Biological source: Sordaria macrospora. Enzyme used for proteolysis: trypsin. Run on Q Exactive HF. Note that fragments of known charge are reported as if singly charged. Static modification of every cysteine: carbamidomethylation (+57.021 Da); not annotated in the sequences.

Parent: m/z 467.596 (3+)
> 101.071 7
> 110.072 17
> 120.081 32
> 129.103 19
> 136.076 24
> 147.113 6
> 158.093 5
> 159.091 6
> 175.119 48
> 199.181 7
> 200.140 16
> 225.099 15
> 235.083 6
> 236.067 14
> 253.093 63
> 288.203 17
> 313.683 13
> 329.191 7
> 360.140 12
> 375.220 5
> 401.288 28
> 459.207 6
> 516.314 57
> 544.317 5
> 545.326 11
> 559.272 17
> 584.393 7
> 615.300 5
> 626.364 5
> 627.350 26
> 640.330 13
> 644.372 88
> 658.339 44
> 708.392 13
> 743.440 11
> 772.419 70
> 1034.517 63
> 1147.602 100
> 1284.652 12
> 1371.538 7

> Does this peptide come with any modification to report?
No.

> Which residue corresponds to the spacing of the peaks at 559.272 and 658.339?
A difference of 99.067 is observed; it matches valine (V), residue mass 99.068.

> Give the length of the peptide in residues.
Residues: 12.

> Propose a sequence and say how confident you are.
- AKTEEVVQDILR [99%]

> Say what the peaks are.
imm Q	101.071
y1-NH3	158.093
y1	175.119
b2	200.140
y2	288.203
y5-H2O 2+	313.683
int. TEE	360.140
y3	401.288
int. TEEV	459.207
y4	516.314
b5	559.272
y5-H2O	626.364
y5-NH3	627.350
b6-H2O	640.330
y5	644.372
b6	658.339
y6	743.440

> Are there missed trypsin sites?
1 skipped, after K2.

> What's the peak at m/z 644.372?
That's y5 at m/z 644.372, in other words the last 5 residues (QDILR), charge 1+.

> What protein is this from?
homoisocitrate dehydrogenase (SMACR_00496, A0A8S9A0K1), residues 344 to 355.

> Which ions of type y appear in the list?
y1, y2, y3, y4, y5 and y6.